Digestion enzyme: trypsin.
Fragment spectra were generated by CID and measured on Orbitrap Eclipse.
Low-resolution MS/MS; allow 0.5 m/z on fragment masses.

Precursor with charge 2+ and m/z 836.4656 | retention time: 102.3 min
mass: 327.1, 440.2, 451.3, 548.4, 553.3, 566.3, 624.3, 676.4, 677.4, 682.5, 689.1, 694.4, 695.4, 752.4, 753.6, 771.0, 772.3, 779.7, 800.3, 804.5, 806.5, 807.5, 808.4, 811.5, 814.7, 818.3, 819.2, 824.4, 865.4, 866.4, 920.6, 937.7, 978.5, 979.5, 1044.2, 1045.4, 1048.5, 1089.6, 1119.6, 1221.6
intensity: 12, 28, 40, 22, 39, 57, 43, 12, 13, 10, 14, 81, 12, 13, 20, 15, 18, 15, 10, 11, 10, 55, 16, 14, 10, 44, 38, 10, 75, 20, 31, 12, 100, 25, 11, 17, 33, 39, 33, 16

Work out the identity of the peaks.
451.3 y1 +K(tmtpro), 806.5 y4 +LQN, 1119.6 y7 +EPS, 553.3 b2 +(tmtpro)-M(ox)T, 682.5 b3 +E, 866.4 b5 +PS, 1221.6 b8 +LQN, 548.4 y2-NH3, 676.4 y3-NH3, 1089.6 b7-H2O

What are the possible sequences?
(tmtpro)-M(ox)TEPSLQNK(tmtpro)
Conf.: 0.98

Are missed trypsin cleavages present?
Zero missed sites.

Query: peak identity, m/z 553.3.
The ion b2 accounts for m/z 553.3: the first 2 residues (MT), charge 1+.

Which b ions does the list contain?
b2, b3, b5 and b8.